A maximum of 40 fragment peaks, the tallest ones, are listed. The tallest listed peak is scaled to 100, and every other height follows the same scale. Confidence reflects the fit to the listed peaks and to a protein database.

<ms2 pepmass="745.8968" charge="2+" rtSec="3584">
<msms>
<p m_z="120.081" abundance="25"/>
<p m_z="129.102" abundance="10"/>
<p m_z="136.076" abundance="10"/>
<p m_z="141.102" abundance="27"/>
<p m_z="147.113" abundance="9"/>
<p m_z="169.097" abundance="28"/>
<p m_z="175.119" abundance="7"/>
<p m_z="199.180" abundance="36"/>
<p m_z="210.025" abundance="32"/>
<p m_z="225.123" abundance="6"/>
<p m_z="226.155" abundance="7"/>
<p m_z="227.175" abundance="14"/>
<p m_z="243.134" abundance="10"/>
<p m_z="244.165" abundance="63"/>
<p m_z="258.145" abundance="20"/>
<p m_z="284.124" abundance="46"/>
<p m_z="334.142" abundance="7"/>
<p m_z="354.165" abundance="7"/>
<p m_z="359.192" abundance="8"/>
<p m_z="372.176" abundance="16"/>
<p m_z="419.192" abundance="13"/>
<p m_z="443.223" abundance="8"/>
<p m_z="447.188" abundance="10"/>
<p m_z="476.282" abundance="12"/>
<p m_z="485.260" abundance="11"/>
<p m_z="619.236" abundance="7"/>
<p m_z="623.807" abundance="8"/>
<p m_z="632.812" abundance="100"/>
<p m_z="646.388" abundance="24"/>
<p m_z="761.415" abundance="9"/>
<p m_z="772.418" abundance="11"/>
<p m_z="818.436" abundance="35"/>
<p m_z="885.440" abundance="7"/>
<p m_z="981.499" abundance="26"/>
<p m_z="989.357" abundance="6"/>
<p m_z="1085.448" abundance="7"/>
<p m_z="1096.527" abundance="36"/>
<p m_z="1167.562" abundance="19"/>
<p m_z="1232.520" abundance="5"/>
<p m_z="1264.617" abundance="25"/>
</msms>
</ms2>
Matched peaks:
- y1 +R, 175.119
- y4 +STL, 476.282
- y6 +GI, 646.388
- y7 +D, 761.415
- y8 +G, 818.436
- y9 +Y, 981.499
- y10 +D, 1096.527
- y11 +A, 1167.562
- y12 +P, 1264.617
- y12²⁺, 632.812
- b2 +LL, 227.175
- y12-H2O²⁺, 623.807
- a2, 199.180
- int PA-CO, 141.102
- int PA, 169.097
- int GIS, 258.145
- int PAD, 284.124
- int GIST, 359.192
- int PADY, 447.188
- int PADYGD, 619.236
- immonium Y, 136.076
Candidate: LLPADYGDGISTLR
Assignment confidence: moderate, 70%
Next best: LIPADYGDGISTLR, very low, 25%
Neutral mass: 1489.779 Da

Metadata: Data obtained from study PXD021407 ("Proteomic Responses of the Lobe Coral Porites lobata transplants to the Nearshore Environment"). Sampled organism(s): Porites lobata. The protease here was trypsin. Fragmentation was carried out by HCD, with Q Exactive as the instrument.